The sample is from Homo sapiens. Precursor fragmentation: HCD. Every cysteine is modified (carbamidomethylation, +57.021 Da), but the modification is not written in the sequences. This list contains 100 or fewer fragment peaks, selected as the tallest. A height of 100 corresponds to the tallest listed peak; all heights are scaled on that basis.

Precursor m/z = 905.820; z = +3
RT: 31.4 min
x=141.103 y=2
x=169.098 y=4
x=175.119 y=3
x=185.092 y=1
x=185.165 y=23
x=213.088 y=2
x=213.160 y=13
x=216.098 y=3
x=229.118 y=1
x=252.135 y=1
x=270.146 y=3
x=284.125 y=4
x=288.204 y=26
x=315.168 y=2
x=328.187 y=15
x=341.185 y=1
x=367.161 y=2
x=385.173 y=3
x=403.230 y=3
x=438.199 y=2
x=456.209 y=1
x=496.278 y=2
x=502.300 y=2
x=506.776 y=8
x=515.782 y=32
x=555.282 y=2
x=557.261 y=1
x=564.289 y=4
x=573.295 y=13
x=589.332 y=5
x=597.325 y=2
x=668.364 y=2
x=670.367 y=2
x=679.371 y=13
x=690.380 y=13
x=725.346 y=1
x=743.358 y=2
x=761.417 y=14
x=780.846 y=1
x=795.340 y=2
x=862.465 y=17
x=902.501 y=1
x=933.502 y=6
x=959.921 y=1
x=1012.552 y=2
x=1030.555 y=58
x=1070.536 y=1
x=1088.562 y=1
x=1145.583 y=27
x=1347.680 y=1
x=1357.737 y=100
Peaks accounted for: y1 +R 175.12; y2 +L 288.20; y3 +D 403.23; y4 +V 502.30; y5 +S 589.33; y6 +T 690.38; y7 +A 761.42; y8 +T 862.47; y9 +A 933.50; y10 +P 1030.56; y10(2+) 515.78; y11 +D 1145.58; y11(2+) 573.30; y13 +VI 1357.74; y13(2+) 679.37; y10-18 1012.55; y10-18(2+) 506.78; y11-18(2+) 564.29; y13-18(2+) 670.37; int PA-28 141.10; int PA 169.10; int SP 185.09; int VI-28 185.17; int DP 213.09; int VI 213.16; int ID 229.12; int PAT-18 252.14; int PAT 270.15; int DPA 284.13; int VID 328.19; int PATA 341.19; int DPAT 385.17
Proposed sequence: SLLSPMSVNAVMKVIDPATATSVDLR - 90%
Mods: none; Calculated mass: 2714.4347 Da; Share of listed intensity explained: 93%; Bond coverage: 12 of 25; Protein match: T-complex protein 1 subunit delta (CCT4, P50991); Protein's organism: Homo sapiens; Neutral mass: 2714.438 Da; Residues whose order the peaks leave open: S1-K13, V14-I15